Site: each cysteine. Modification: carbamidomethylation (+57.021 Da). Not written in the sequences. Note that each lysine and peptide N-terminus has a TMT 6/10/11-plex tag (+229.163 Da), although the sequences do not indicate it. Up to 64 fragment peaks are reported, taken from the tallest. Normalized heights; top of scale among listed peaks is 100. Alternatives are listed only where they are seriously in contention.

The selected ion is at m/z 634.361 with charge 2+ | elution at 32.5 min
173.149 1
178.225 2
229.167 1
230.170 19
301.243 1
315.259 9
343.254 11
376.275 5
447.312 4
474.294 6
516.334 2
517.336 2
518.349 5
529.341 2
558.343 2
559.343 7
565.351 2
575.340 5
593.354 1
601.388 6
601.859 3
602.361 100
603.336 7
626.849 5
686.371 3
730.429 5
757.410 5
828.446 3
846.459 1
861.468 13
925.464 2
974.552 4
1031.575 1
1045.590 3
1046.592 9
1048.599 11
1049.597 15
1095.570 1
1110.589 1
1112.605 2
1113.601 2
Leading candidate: IMEM(ox)AAK
Posterior probability: 99%
Mods: oxidation on M4 | Elemental formula: C49[13C]8H100N10[15N]2O15S2 | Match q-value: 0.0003 | Protein match: 4-trimethylaminobutyraldehyde dehydrogenase (Aldh9a1, Q9JLJ3) | Residues: 240-246 | Order taken from the database: none
Marked peaks: 230.170 (whole tag), 315.259 (a1), 343.254 (b1), 376.275 (y1), 447.312 (y2), 474.294 (b2), 518.349 (y3), 575.340 (a3), 601.388 (y4-CH4SO), 602.361 (precursor-CH4SO^2), 603.336 (b3), 686.371 (b4-CH4SO), 730.429 (y5-CH4SO), 757.410 (b5-CH4SO), 828.446 (b6-CH4SO), 861.468 (y6-CH4SO), 925.464 (y6)

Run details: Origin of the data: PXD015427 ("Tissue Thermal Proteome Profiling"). The sample was taken from Rattus norvegicus. Peptides were generated by digestion with trypsin. Instrument: Q Exactive; fragmentation: HCD.